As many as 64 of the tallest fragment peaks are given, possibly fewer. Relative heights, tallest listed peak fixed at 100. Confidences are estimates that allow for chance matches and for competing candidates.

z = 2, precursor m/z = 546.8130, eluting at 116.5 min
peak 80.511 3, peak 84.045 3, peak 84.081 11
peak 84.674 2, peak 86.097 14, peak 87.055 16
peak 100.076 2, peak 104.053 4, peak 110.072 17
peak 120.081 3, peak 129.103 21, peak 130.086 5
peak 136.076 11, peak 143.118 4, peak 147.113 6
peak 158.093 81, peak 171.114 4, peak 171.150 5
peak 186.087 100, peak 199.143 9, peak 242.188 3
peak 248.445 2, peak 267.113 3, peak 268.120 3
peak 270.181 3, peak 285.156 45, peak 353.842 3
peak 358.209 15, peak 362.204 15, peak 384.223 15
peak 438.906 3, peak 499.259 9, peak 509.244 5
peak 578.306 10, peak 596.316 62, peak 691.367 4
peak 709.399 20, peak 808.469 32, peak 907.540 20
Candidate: [+57.0215]-GAVVLPHGTGK - likely
Interpreted peaks: 84.081 immonium K-17; 86.097 immonium L/I; 87.055 a1; 110.072 immonium H; 129.103 y1-18; 130.086 y1-17; 143.118 internal AV-28; 147.113 y1; 158.093 a2; 171.114 internal AV; 171.150 internal VV-28; 186.087 b2; 199.143 internal VV; 270.181 internal AVV; 285.156 b3; 362.204 y4; 384.223 b4; 499.259 y5; 578.306 y6-18; 596.316 y6; 709.399 y7; 808.469 y8; 907.540 y9

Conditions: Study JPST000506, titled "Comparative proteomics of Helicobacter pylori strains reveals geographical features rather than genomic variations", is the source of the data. Sample details: organism: Helicobacter pylori. Protease for the digest: trypsin.